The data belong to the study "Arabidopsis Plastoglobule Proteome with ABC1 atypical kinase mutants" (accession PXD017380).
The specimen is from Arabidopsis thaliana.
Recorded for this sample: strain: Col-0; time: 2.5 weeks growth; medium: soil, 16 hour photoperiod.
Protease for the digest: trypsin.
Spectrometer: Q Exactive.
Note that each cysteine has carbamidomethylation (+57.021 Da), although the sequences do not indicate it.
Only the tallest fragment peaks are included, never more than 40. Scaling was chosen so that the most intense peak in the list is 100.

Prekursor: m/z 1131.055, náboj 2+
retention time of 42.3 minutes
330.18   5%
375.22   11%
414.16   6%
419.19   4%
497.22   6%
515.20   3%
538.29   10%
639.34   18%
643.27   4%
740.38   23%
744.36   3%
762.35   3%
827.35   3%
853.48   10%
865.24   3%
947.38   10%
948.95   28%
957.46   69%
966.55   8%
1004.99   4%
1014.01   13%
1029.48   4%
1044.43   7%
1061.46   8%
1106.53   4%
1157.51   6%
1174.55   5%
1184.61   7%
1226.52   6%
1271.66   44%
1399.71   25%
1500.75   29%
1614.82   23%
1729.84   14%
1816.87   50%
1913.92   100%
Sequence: FSLPSDNTQSW(+31.99)LLTTYLDK (0.90)
Formula: C102H153N23O35
Matched intensity: 83%
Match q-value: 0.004
Neutral mass: 2260.095 Da
Residues whose order the peaks leave open: F1-S2, S10-W11, L17-K19
Peak assignments:
330.18   5% = b3-18
375.22   11% = y3
414.16   6% = int PSDN
419.19   4% = unassigned
497.22   6% = unassigned
515.20   3% = unassigned
538.29   10% = y4
639.34   18% = y5
643.27   4% = int PSDNTQ
740.38   23% = y6
744.36   3% = unassigned
762.35   3% = unassigned
827.35   3% = unassigned
853.48   10% = unassigned
865.24   3% = unassigned
947.38   10% = unassigned
948.95   28% = y16-17(2+)
957.46   69% = y16(2+)
966.55   8% = y8
1004.99   4% = unassigned
1014.01   13% = y17(2+)
1029.48   4% = unassigned
1044.43   7% = unassigned
1061.46   8% = unassigned
1106.53   4% = unassigned
1157.51   6% = unassigned
1174.55   5% = unassigned
1184.61   7% = unassigned
1226.52   6% = unassigned
1271.66   44% = y10
1399.71   25% = y11
1500.75   29% = y12
1614.82   23% = y13
1729.84   14% = y14
1816.87   50% = y15
1913.92   100% = y16